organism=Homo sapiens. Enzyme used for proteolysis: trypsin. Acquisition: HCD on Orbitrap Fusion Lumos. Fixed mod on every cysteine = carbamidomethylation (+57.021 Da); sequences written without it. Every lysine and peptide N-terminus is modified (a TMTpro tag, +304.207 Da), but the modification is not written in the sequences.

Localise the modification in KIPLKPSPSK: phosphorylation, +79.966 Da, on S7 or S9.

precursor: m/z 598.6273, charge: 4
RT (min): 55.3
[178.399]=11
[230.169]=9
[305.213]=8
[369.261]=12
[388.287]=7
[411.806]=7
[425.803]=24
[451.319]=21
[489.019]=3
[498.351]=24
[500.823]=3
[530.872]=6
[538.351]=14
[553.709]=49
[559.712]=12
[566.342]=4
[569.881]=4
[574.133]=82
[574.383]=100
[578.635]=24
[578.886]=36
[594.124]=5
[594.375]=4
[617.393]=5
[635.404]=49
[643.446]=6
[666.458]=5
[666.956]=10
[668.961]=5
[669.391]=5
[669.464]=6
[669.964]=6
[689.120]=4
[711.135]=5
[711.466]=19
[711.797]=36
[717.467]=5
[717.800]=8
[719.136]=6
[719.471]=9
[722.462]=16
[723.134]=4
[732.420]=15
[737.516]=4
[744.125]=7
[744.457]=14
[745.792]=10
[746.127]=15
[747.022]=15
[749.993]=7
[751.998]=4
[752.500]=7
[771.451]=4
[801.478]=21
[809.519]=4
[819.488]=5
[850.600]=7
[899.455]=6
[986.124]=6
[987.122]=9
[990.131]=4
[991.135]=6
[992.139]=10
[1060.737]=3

Site = S7; peptide = KIPLKPS[+79.9663]PSK. The modification must be on S7, not on S9, to fit y(2) at 538.351 and y(3) at 635.404.

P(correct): 0.99
Identified fragments:
mz,ion
574.383,p-H3PO4^4+ 13C
574.133,p-H3PO4^4+
635.404,y(3)
498.351,b(5)^3+
425.803,b(2)^2+
451.319,y(1)
801.478,y(5)-H3PO4
722.462,y(8)-H3PO4^2+
747.022,b(5)^2+
538.351,y(2)
369.261,b(1)^2+
305.213,cleaved tag
850.600,b(2)
643.446,int. PLK
530.872,b(4)^2+
899.455,y(5)
594.124,p-H2O^4+
617.393,y(3)-H2O
594.375,p-NH3^4+
771.451,y(8)^2+
737.516,b(1)
1060.737,b(4)